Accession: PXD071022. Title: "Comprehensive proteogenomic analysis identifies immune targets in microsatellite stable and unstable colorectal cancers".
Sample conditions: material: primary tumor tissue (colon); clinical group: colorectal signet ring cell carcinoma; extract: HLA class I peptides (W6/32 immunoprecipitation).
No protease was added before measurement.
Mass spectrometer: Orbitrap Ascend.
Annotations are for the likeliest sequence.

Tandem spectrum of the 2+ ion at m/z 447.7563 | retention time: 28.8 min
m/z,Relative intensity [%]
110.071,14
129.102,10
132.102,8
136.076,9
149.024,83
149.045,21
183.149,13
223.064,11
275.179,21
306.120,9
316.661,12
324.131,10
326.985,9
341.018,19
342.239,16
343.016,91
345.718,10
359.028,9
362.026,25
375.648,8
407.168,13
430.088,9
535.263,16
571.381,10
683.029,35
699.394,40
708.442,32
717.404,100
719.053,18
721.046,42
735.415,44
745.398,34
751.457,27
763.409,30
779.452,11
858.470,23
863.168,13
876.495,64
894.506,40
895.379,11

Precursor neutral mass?
Take the m/z, subtract 1.00728, multiply what remains by 2, and you get 893.498 Da.

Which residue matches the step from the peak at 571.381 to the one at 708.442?
The observed gap, 137.061, agrees with the residue mass of histidine (H), 137.059.

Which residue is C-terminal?
Leucine or isoleucine, i.e. L/I.

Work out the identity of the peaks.
132.10,y1
342.24,y3
571.38,y5
708.44,y6
324.13,b3
763.41,b7
345.72,y6-H2O^2
306.12,b3-H2O
407.17,b4-H2O
535.26,b5-H2O
316.66,b6-H2O^2
745.40,b7-H2O
735.42,a7
894.51,p
110.07,immonium H

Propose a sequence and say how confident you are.
EGHTKPIL (secure, 99%)